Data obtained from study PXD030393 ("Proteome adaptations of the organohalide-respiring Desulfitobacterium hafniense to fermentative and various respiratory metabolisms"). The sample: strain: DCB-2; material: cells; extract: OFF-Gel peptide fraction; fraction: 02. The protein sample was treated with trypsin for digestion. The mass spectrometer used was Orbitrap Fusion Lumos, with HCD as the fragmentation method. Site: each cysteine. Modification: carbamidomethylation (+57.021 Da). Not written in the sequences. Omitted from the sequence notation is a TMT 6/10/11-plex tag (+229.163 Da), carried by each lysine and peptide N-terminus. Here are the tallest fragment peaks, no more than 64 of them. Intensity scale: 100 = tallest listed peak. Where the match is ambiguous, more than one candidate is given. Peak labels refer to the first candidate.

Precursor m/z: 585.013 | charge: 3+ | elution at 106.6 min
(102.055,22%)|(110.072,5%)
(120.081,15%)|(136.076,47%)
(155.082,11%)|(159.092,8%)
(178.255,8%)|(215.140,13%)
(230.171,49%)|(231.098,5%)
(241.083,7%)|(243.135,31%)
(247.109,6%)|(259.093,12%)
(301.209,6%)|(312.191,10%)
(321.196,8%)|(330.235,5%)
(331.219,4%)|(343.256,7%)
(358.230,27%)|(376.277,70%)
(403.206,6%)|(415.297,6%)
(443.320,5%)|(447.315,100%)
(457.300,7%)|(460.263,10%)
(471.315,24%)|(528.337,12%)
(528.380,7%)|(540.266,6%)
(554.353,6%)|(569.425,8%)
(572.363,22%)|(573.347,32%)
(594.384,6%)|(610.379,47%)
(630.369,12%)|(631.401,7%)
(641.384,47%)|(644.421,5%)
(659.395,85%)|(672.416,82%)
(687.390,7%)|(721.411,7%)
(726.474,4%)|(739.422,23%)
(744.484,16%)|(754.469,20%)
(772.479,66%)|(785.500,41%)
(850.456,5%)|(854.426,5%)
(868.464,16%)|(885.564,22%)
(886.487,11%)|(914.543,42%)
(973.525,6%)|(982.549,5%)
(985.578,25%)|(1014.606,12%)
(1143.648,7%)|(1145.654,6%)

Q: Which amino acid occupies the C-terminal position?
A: Lysine, K.

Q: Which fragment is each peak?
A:
mz,ion
376.277,y1
447.315,y2
610.379,y3
739.422,y4
868.464,y5
358.230,b1
471.315,b2
572.363,b3
659.395,b4
772.479,b5
885.564,b6
1014.606,b7
1143.648,b8
721.411,y4-H2O
850.456,y5-H2O
554.353,b3-H2O
641.384,b4-H2O
754.469,b5-H2O
330.235,a1
443.320,a2
631.401,a4
744.484,a5
215.140,int IT
231.098,int EE-CO
241.083,int EE-H2O
243.135,int LE
259.093,int EE
102.055,immonium E
136.076,immonium Y
230.171,whole tag

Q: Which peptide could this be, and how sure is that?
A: QITSILEEYAK
How sure: 0.99

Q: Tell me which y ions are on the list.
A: y1, y2, y3, y4 and y5.

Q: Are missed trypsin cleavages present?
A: Zero.